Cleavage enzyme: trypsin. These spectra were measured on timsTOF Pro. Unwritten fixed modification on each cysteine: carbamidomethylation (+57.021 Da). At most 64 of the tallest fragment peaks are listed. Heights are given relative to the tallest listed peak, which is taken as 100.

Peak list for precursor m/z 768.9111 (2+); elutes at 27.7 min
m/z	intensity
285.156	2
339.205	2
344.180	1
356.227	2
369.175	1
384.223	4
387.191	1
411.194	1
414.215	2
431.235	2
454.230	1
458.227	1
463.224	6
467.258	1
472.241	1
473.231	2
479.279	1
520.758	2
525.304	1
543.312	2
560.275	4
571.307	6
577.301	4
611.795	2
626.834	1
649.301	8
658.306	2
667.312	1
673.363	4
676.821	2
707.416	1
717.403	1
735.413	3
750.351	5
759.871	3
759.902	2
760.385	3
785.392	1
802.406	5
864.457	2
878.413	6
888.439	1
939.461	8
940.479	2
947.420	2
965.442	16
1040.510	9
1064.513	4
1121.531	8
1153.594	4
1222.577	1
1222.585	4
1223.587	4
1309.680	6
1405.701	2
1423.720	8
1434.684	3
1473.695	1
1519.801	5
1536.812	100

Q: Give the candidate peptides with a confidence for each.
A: INGVLTHELEQQR
Chance of being right: 99%

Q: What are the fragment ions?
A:
b3 285.156
a4 356.227
b4 384.223
y3 431.235
y8++ 520.758
y4 560.275
y9++ 577.301
y10++ 626.834
y5 673.363
a7 707.416
b7-H2O 717.403
b7 735.413
p-H2O++ 759.902
y6 802.406
b8 864.457
y7 939.461
y8 1040.510
y9 1153.594
y11 1309.680
y12-H2O 1405.701
y12 1423.720
p 1536.812
Another precursor seems to contribute: ALETGVSQTWSNSR (2+, m/z 768.37): y4 463.224, b5 472.241, b6 571.307, y5 649.301, y6 750.351, y7 878.413, y8 965.442, y9 1064.513, y10 1121.531, y11 1222.577